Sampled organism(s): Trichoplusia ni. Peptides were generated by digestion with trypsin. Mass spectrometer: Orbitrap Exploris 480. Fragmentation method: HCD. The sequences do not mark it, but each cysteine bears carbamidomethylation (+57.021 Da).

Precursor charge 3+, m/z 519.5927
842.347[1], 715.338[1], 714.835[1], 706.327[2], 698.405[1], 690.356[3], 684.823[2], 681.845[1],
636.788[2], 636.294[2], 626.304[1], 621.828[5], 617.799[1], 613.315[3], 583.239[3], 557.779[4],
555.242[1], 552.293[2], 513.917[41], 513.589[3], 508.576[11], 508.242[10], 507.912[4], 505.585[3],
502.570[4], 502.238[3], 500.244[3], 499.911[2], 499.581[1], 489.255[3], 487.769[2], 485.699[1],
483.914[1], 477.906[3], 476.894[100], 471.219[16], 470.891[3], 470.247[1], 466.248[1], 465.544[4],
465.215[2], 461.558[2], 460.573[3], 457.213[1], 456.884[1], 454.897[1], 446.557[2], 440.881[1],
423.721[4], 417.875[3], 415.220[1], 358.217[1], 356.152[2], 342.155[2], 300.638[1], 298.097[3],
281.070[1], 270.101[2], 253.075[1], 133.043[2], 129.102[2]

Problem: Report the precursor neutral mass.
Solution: The expression (m/z − 1.00728) × 3 evaluates to 1555.756 Da.

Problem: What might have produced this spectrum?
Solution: CHREQMQRQRK (prob. 0.99)

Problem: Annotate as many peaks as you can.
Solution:
- 129.102: y1-H2O
- 133.043: a1
- 270.101: a2
- 298.097: b2
- 356.152: b5(2+)
- 358.217: y5(2+)
- 415.220: y6-NH3(2+)
- 466.248: y10(3+)
- 485.699: b7(2+)
- 487.769: y7(2+)
- 513.589: precursor-H2O(3+)
- 513.917: precursor-NH3(3+)
- 552.293: y8(2+)
- 555.242: b8-NH3(2+)
- 583.239: b4
- 621.828: y9-NH3(2+)
- 690.356: y10-NH3(2+)
- 698.405: y5-NH3
- 842.347: b6